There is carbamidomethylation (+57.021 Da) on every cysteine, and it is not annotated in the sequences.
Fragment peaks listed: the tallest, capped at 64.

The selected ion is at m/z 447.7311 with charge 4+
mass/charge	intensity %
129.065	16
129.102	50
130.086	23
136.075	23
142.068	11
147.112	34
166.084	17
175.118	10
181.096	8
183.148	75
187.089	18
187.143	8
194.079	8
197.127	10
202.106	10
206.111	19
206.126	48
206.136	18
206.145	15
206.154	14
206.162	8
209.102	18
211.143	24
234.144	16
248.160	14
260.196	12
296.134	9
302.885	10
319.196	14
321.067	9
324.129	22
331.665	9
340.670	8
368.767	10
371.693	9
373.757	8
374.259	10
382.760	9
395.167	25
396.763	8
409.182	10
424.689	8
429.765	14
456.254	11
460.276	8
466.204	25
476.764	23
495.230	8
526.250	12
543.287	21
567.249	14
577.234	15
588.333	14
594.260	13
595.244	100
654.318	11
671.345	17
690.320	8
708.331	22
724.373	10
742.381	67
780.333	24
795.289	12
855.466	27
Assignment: GQ[Deamidated]HAAEIQPLAQSHATK, very likely
PTMs: deamidation on Q2
Molecular formula: C76H122N24O26
Monoisotopic mass: 1786.8962 Da
Mass error: -0.5 ppm
Organism: Mus musculus
Neutral mass: 1786.895 Da
Fragment annotation: 129.102: y1-H2O, 130.086: y1-NH3, 147.112: y1, 183.148: int. PL-CO, 209.102: int. HA, 211.143: int. PL, 248.160: y2, 296.134: a3, 319.196: y3, 324.129: b3, 371.693: y7^2+, 395.167: b4, 409.182: int. Q[Deamidated]HAA, 456.254: y4, 466.204: b5, 476.764: y9^2+, 543.287: y5, 567.249: a6, 577.234: b6-H2O, 588.333: y11-H2O^2+, 595.244: b6, 654.318: y6-NH3, 671.345: y6, 690.320: b7-H2O, 708.331: b7, 724.373: y7-H2O, 742.381: y7, 855.466: y8

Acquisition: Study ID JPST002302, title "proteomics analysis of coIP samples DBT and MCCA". Species of origin: Mus musculus. Experimental condition: treatment: anti-DBT antibody pull-down. Peptides were produced with trypsin as the protease. Instrument: Q Exactive (fragmentation by HCD).